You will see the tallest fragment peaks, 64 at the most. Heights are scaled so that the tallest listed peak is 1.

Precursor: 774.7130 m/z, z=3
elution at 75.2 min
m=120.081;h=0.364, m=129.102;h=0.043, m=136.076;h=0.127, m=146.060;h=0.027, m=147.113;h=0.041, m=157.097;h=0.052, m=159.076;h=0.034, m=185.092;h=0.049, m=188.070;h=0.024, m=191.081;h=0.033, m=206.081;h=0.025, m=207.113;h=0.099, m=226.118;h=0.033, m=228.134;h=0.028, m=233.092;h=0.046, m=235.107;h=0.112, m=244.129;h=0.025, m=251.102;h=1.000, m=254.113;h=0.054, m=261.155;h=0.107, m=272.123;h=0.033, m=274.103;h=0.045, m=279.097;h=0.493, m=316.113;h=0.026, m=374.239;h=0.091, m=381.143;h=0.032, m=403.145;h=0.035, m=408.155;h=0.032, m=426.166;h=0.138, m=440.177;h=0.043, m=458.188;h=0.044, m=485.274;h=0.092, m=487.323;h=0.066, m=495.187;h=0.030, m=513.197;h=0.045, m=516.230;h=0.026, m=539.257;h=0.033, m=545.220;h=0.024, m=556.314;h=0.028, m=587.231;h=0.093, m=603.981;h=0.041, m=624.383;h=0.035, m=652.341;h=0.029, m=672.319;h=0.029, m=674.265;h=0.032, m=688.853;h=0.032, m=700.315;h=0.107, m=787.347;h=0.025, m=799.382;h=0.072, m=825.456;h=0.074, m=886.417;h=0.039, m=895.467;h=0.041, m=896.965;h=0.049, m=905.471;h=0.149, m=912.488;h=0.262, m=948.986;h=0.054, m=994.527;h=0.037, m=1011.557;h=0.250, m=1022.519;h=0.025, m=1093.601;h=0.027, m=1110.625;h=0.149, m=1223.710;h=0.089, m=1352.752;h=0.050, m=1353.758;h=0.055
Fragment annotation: 147.11 = y1 +K, 261.16 = y2 +N, 374.24 = y3 +L, 487.32 = y4 +L, 624.38 = y5 +H, 825.46 = y7 +SN, 912.49 = y8 +S, 1011.56 = y9 +V, 1110.63 = y10 +V, 1223.71 = y11 +L, 1352.75 = y12 +E, 905.47 = y16++, 948.99 = y17++ +S, 1022.52 = y18++ +F, 279.10 = b2 +DY, 426.17 = b3 +F, 513.20 = b4 +S, 129.10 = y1-H2O, 244.13 = y2-NH3, 895.47 = y8-NH3, 994.53 = y9-NH3, 1093.60 = y10-NH3, 896.97 = y16-NH3++, 408.16 = b3-H2O, 495.19 = b4-H2O, 251.10 = a2, 157.10 = internal SP-CO, 185.09 = internal SP, 207.11 = internal FS-CO, 228.13 = internal LN, 235.11 = internal FS, 254.11 = internal SPS-H2O, 272.12 = internal SPS, 274.10 = internal SE(cam), 316.11 = internal E(cam)E, 403.15 = internal SE(cam)E, 458.19 = internal PSSE(cam), 516.23 = internal SE(cam)EL, 587.23 = internal PSSE(cam)E, 700.32 = internal PSSE(cam)EL, 120.08 = immonium F, 136.08 = immonium Y, 1353.76 = y12 13C
Proposed sequence: DYFSPSSE(cam)ELVVSSNHLLNK [favoured, 65%] / DYFSPSSEE(cam)LVVSSNHLLNK [outside chance, 5%]

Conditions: This one is from Saccharomyces cerevisiae. Experimental condition: strain: BY4742 derivative; material: purified oligosaccharyltransferase complex; genotype: OST3 complex only (ost6 deletion, OST3 overexpression, OST4-1D4 tag); extract: tryptic peptides, EndoH deglycosylated. Protease: trypsin. Mass spectrometer: Q Exactive. Fragmentation method: HCD.